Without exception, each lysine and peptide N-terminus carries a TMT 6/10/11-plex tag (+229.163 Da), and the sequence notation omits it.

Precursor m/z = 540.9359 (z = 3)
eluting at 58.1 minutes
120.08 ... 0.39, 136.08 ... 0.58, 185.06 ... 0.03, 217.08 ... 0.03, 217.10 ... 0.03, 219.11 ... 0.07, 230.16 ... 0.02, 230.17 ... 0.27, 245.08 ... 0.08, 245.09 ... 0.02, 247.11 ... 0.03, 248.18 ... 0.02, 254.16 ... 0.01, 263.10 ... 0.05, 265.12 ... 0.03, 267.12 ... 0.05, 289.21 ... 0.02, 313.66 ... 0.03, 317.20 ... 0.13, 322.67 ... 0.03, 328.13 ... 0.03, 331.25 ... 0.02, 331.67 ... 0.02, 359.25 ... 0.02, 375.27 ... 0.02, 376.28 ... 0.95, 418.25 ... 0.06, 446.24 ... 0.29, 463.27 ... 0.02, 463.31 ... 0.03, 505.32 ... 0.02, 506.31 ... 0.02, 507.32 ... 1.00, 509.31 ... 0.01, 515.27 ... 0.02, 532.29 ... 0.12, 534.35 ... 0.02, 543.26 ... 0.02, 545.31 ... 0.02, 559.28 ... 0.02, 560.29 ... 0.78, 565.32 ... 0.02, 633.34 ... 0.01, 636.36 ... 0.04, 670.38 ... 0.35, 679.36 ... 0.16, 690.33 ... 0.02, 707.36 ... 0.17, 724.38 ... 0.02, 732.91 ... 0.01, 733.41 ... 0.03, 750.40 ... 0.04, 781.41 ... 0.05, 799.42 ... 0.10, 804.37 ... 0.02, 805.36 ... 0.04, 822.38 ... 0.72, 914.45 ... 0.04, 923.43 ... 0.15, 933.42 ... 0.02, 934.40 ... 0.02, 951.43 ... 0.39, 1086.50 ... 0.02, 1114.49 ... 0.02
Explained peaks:
imm. F 120.08
imm. Y 136.08
int DE-CO 217.08
tag ion 230.17
int DE 245.08
y2^2+ 254.16
int FD 263.10
a1 289.21
b1 317.20
y1-NH3 359.25
y1 376.28
a2 418.25
b2 446.24
y2 507.32
a3 532.29
b3-NH3 543.26
b3 560.29
y3 670.38
a4 679.36
b4-NH3 690.33
b4 707.36
y4-H2O 781.41
y4 799.42
b5-H2O 804.37
b5-NH3 805.36
b5 822.38
y5 914.45
a6 923.43
b6-H2O 933.42
b6-NH3 934.40
b6 951.43
a7 1086.50
b7 1114.49
Ranking:
1) SENFDEYMK (very strong, 99%)
PTMs: only the fixed ones; Formula: C66[13C]8H111N13[15N]2O23S; Monoisotopic mass: 1619.7907 Da; Error: -3.0 ppm; Intensity explained: 90%; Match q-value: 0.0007

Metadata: organism=Drosophila melanogaster. The protease here was trypsin. Measured on Orbitrap Fusion (HCD).